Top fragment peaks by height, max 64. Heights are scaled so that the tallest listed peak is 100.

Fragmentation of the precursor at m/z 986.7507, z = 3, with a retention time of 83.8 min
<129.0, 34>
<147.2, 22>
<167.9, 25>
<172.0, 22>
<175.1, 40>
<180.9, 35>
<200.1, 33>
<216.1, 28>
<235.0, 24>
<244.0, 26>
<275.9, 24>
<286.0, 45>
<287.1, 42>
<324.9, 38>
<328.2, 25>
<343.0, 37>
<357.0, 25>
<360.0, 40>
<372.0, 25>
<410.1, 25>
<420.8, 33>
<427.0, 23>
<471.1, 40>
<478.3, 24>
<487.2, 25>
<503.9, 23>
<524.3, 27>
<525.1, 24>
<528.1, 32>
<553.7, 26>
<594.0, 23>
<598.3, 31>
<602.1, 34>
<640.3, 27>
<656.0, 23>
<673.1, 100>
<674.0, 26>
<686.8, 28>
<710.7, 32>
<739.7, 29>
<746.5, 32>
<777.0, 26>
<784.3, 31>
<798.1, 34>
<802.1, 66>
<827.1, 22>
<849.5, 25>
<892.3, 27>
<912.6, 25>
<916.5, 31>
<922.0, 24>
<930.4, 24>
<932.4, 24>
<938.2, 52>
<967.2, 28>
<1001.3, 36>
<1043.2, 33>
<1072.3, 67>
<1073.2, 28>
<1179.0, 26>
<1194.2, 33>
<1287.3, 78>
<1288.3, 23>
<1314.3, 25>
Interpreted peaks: 129.0 b2++, 244.0 b4++, 343.0 y3-NH3, 360.0 y3, 372.0 b3, 524.3 b9++, 602.1 y5, 656.0 b6-NH3, 673.1 y6 or b6, 802.1 y7, 827.1 b15-H2O++, 930.4 y8, 1001.3 y9, 1072.3 y10, 1073.2 y10 isotope, 1179.0 b22++, 1194.2 b10, 1287.3 y12, 1288.3 y12 isotope
Call: KQDDADQDMM(ox)MAGM(ox)ASQAAQEAEINAR
Posterior probability: 25%
Not ruled out: KQDDADQDMM(ox)M(ox)AGMASQAAQEAEINAR (25%); KQDDADQDM(ox)MM(ox)AGMASQAAQEAEINAR (15%); KQDDADQDM(ox)MMAGM(ox)ASQAAQEAEINAR (10%)

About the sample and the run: The analysed material came from Homo sapiens. Experimental condition: run type: fraction series; material: subcutaneous adipose tissue; fraction: gel slice 1. The enzyme used for digestion was trypsin. Spectra from Orbitrap Fusion Lumos. Expect fragment mass errors of up to 0.5 m/z.